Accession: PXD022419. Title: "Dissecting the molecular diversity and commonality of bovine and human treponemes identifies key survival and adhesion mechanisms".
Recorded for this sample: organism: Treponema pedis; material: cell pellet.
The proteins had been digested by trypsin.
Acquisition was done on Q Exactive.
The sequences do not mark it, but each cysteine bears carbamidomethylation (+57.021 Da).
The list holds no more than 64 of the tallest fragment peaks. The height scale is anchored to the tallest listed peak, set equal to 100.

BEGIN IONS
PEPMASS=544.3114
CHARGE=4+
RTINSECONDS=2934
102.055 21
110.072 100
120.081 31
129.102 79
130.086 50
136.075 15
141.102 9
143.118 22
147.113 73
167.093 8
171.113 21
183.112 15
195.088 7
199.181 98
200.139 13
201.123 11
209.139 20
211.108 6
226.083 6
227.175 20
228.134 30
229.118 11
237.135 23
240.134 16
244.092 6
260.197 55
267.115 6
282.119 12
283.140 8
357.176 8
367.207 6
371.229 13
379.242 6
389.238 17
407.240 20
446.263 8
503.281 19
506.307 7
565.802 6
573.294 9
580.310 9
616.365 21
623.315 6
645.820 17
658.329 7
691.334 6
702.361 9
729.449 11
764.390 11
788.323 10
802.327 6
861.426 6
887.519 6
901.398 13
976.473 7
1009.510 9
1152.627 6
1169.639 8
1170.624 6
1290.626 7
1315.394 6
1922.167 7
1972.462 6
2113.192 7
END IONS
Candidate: LGLVHVEEKPANGTLINELK
Confidence: very likely
Chemical formula: C97H164N26O30 | Precursor mass error: +2.7 ppm | Matched intensity: 49% | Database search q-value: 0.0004 | Protein match: V-type ATPase 116 kDa subunit (TPE_1796, S5ZVG0) | Residues: 27-46 | Residues the ladder does not order: L1-G2, L3-N12, G13-T14
Fragment annotation: Imm-E at 102.055, Imm-H at 110.072, y1-H2O at 129.102, y1-NH3 at 130.086, a2 at 143.118, y1 at 147.113, b2 at 171.113, y2 at 260.197, int(PAN) at 283.140, int(INE) at 357.176, y3-H2O at 371.229, y3 at 389.238, y7-NH3++ at 407.240, y4 at 503.281, y5 at 616.365, y6 at 729.449, y8 at 887.519, y11-NH3 at 1152.627